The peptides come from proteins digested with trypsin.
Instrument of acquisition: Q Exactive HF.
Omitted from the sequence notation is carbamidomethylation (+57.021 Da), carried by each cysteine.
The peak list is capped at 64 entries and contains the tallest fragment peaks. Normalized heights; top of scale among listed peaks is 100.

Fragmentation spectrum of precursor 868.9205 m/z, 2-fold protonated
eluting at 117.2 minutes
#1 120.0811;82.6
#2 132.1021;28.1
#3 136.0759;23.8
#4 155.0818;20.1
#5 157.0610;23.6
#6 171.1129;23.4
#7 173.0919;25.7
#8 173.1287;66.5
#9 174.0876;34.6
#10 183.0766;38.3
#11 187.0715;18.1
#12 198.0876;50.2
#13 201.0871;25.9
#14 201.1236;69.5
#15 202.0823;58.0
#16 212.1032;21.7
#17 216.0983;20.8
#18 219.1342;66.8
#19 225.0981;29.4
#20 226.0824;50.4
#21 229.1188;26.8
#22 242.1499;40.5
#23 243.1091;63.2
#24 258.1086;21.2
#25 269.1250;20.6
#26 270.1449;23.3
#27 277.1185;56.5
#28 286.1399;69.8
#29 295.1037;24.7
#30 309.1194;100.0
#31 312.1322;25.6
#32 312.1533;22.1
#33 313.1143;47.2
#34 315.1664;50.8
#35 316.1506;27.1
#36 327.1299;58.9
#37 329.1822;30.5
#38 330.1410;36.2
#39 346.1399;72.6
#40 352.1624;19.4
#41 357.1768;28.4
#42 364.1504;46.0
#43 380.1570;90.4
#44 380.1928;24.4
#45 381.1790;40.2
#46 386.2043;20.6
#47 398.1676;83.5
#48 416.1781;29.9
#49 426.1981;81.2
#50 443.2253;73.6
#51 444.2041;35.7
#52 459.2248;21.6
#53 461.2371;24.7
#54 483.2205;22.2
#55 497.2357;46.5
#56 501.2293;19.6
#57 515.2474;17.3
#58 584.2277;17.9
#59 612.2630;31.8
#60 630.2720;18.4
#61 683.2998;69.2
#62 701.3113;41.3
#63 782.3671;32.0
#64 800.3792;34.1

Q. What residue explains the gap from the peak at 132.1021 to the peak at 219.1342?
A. gap=87.0321; residue=serine (S); residue mass=87.0320

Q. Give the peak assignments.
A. imm(F) 120.0811, y1 132.1021, internal AV 171.1129, a2 173.0919, internal NS-CO 174.0876, b2-H2O 183.0766, internal DA 187.0715, internal AGS-H2O 198.0876, b2 201.0871, y2-H2O 201.1236, internal NS 202.0823, internal AGS 216.0983, y2 219.1342, internal IQ 242.1499, internal QN 243.1091, b3 258.1086, internal FE 277.1185, internal AVD 286.1399, internal QNS-H2O 312.1322, y3-H2O 315.1664, y3-NH3 316.1506, b4-H2O 327.1299, internal SIQ 329.1822, internal QNS 330.1410, internal FES-H2O 346.1399, internal AVDA 357.1768, internal FES 364.1504, b5-H2O 398.1676, b5 416.1781, y4-H2O 443.2253, y4 461.2371, b6-H2O 497.2357, b6 515.2474, b7-H2O 612.2630, b7 630.2720, b8-H2O 683.2998, b8 701.3113, b9-H2O 782.3671, b9 800.3792

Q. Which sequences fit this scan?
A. EAGSAVDAVFESIQNSL
How sure: very strong

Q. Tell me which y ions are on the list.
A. y1, y2 and y4.

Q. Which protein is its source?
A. DNA-binding protein HU (hup, Q99U17), residues 20 to 36.